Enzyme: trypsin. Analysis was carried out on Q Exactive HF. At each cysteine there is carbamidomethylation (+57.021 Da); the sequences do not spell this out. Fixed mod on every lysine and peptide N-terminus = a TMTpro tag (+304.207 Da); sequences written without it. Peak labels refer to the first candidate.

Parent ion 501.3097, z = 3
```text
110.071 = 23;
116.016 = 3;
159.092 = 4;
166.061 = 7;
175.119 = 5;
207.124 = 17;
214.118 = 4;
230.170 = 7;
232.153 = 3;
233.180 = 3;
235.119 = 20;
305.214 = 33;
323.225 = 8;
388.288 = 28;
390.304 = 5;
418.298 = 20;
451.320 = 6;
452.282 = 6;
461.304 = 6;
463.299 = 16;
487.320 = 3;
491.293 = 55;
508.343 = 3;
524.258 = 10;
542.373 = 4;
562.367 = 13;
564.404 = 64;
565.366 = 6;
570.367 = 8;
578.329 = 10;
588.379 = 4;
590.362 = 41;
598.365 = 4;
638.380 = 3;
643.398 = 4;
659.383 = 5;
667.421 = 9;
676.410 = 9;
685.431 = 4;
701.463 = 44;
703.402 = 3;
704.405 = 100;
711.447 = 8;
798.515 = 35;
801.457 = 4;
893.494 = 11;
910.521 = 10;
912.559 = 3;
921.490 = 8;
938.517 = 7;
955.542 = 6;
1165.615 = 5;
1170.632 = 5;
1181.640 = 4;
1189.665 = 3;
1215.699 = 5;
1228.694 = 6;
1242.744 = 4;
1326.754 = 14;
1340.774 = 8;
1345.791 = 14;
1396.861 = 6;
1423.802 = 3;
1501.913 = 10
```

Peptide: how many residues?
7 residues in total.

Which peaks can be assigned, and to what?
564.404 [y2+], 701.463 [y3+], 798.515 [y4+], 912.559 [y5+], 491.293 [b1+], 590.362 [b2+], 704.405 [b3+], 801.457 [b4+], 938.517 [b5+], 921.490 [b5-NH3+], 463.299 [a1+], 562.367 [a2+], 676.410 [a3+], 910.521 [a5+], 1501.913 [parent+], 207.124 [internal PH-CO], 214.118 [internal VN], 235.119 [internal PH], 542.373 [internal HK-CO], 570.367 [internal HK], 667.421 [internal PHK], 110.071 [Imm-H], 159.092 [Imm-W], 305.214 [whole tag]

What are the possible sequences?
- WVNPHKL: 0.99

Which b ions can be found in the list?
b1, b2, b3, b4 and b5.

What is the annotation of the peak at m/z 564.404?
That peak, m/z 564.404, is y2+: the last 2 residues (KL), charge 1+.

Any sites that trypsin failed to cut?
Yes, 1: after K6.

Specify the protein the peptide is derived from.
Glucose-6-phosphate 1-dehydrogenase (G6pdx, P05370), residues 509 to 515.